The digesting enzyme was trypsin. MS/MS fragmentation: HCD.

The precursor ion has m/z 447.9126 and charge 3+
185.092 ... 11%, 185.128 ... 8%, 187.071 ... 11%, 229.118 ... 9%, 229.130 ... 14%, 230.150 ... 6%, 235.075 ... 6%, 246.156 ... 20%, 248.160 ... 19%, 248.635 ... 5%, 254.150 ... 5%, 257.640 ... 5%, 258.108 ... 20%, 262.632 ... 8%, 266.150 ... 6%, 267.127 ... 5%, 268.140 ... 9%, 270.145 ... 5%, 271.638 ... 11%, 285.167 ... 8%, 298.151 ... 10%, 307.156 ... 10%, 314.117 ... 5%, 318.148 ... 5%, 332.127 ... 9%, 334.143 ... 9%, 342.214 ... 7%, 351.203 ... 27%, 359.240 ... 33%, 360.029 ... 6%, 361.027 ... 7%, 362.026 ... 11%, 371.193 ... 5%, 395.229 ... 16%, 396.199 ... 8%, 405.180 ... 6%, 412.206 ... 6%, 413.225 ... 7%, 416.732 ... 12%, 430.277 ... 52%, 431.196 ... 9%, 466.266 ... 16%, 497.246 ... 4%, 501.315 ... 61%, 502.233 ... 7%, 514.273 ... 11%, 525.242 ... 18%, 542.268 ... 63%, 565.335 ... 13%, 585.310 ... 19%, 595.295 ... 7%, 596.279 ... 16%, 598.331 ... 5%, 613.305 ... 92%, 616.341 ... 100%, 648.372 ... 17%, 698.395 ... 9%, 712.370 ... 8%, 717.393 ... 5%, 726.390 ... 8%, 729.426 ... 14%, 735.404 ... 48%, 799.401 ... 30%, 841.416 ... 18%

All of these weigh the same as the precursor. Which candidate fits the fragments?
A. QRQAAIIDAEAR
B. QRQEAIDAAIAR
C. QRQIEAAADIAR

Candidate B, QRQEAIDAAIAR.

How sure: secure, 99%
Matched peaks:
* 185.128 = int(AI)
* 187.071 = int(DA)
* 229.118 = int(ID)
* 229.130 = y2-NH3
* 246.156 = y2
* 258.108 = int(QE)
* 262.632 = b4-H2O^2+
* 268.140 = b2-NH3
* 271.638 = b4^2+
* 285.167 = b2
* 298.151 = b5-H2O^2+
* 307.156 = b5^2+
* 342.214 = y3-NH3
* 359.240 = y3
* 371.193 = int(AIDA)
* 396.199 = b3-NH3
* 412.206 = b7-H2O^2+
* 413.225 = b3
* 430.277 = y4
* 501.315 = y5
* 514.273 = a4
* 525.242 = b4-NH3
* 542.268 = b4
* 585.310 = a5
* 595.295 = b5-H2O
* 596.279 = b5-NH3
* 598.331 = y6-H2O
* 613.305 = b5
* 616.341 = y6
* 698.395 = a6
* 726.390 = b6
* 729.426 = y7
* 841.416 = b7